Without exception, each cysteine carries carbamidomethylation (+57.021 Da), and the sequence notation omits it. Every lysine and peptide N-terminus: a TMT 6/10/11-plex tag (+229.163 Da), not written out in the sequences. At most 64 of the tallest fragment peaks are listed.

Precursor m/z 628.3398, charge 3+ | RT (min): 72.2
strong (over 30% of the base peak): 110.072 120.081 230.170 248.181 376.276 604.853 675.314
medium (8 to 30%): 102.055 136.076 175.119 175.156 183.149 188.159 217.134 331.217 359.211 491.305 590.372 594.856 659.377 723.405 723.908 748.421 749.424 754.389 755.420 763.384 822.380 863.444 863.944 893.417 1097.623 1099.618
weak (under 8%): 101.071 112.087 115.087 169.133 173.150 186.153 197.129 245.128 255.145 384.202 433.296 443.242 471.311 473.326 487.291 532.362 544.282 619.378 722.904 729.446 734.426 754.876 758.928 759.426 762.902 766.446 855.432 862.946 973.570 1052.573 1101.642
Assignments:
376.276: y(1) +K
491.305: y(2) +D
590.372: y(3) +V
604.853: y(8)++
762.902: y(11)++ +NSD
359.211: b(1) +E
675.314: b(4) +NSD
822.380: b(5) +F
893.417: b(6) +A
729.446: y(4)-NH3
973.570: y(6)-NH3
487.291: y(6)-NH3++
754.389: y(11)-NH3++
331.217: a(1)
102.055: Imm-E
112.087: Imm-R-NH3
120.081: Imm-F
230.170: whole tag
Top candidate: ENSDFAPFRVDK
Chance of being right: 0.99
Formula: C79[13C]8H133N19[15N]2O25; Precursor error: -0.8 ppm; Matched intensity: 47%; Bond coverage: 7 of 11; Neutral mass: 1881.998 Da; Residues the ladder does not order: N2-D4, P7-R9

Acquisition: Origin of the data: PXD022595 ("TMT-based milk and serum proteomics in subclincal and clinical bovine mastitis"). Derived from Bos taurus. Naturally occurring bovine mastitis was studied by quantifying milk and serum proteome changes in healthy cows, cows with subclinical mastitis and cows with clinical mastitis. Samples from individual cows were TMT sixplex labelled together with a pooled internal standard and analysed by shotgun LC-MS/MS; these runs are the serum sets. The sample: material: serum. Proteins were cut into peptides with trypsin. Instrument: Q Exactive.